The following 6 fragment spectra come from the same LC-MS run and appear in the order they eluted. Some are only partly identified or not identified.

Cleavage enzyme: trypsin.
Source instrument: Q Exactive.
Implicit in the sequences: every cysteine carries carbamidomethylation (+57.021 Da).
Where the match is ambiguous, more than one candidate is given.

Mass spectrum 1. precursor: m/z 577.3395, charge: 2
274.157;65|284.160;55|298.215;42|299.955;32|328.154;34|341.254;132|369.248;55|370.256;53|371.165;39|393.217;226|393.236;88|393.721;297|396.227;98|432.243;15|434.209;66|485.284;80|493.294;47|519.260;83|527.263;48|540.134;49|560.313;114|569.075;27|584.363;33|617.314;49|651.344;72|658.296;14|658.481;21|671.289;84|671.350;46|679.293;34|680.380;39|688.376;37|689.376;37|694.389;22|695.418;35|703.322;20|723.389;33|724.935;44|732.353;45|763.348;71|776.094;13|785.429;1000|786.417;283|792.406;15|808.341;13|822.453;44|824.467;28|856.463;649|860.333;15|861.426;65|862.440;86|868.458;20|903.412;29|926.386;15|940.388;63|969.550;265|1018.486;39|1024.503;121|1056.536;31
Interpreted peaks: none made
Interpretation: no peptide assigned
Measured neutral mass: 1152.664 Da

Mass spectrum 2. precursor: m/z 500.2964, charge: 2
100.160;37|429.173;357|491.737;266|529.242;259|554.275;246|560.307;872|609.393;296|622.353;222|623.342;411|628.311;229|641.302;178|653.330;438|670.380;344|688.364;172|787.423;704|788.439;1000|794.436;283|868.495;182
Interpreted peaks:
mz,ion
560.307,y5
688.364,y6
787.423,y7
868.495,y8-18
Interpretation: LVVQIDNAK
Conf.: medium
Also possible: none
Measured neutral mass: 998.578 Da

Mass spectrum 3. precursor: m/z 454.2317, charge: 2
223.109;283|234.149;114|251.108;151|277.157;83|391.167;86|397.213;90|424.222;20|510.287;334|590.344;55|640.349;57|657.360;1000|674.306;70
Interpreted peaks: none made
Interpretation: unassigned
Measured neutral mass: 906.449 Da

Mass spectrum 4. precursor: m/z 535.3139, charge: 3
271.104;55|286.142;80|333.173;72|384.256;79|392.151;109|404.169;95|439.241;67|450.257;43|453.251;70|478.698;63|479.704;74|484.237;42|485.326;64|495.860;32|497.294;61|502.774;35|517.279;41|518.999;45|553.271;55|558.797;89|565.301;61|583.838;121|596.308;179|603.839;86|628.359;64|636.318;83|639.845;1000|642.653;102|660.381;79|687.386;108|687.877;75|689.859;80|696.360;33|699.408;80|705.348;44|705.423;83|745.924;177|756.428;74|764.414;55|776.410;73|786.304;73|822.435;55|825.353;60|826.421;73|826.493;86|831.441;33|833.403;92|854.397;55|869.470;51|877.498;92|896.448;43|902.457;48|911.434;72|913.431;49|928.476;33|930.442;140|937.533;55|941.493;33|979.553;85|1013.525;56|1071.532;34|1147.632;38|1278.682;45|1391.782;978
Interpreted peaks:
mz,ion
639.845,y9(2+)
687.386,y10-18(2+)
687.877,y10-17(2+)
764.414,b6
877.498,b7
937.533,y7-18
1278.682,y9
1391.782,y10
Interpretation: VLLHWDLLRWPR
Conf.: medium
Also possible: none
Measured neutral mass: 1602.920 Da

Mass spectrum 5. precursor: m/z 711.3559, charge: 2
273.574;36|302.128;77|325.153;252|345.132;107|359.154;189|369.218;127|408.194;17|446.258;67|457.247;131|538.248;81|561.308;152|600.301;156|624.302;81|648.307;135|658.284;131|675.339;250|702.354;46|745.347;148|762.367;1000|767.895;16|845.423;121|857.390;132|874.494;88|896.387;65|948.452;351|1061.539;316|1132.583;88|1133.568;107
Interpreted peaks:
mz,ion
648.307,y6
702.354,precursor-18(2+)
762.367,y7
948.452,b9
1061.539,y10
Interpretation: LSCSVLNSSPAMR
Conf.: low
Also possible: none
Measured neutral mass: 1420.697 Da

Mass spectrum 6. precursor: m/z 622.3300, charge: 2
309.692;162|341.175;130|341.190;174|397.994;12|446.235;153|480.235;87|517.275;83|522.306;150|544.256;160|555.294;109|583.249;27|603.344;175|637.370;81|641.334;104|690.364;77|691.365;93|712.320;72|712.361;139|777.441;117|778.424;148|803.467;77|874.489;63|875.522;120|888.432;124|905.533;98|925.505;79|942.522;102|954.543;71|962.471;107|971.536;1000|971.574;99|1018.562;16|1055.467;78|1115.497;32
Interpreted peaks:
mz,ion
603.344,y5
641.334,b7
874.489,y8
971.536,y9
Interpretation: SGQPLTGTNGRR
Conf.: fairly high
Also possible: none
Chemical formula: C49H86N20O18
Explained intensity: 31%
Measured neutral mass: 1242.645 Da